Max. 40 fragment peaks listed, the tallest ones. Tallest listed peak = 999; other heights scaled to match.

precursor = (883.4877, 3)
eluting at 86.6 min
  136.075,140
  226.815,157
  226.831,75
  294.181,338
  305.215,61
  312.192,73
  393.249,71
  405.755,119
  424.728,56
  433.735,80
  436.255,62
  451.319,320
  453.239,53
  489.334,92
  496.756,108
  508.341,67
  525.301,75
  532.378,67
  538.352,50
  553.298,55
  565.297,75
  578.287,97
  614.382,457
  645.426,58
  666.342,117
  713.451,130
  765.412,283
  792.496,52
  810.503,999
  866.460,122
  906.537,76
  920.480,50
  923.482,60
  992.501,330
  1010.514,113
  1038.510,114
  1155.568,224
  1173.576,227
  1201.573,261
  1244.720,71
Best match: (tmtpro)-METVTGSYPLT(fo)VNIPVYK(tmtpro)
Certainty: 75%
Neutral mass: 2647.441 Da
Fragment assignments: 451.319 [y1]; 614.382 [y2]; 713.451 [y3]; 810.503 [y4]; 405.755 [y4 2+]; 436.255 [b1]; 565.297 [b2]; 666.342 [b3]; 765.412 [b4]; 866.460 [b5]; 923.482 [b6]; 1010.514 [b7]; 1173.576 [b8]; 792.496 [y4-H2O]; 992.501 [b7-H2O]; 1155.568 [b8-H2O]; 553.298 [PLT(fo)VN internal]; 136.075 [imm. Y]; 305.215 [whole tag]

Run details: Peptides were generated by digestion with trypsin. The peptides were measured on Orbitrap Fusion Lumos.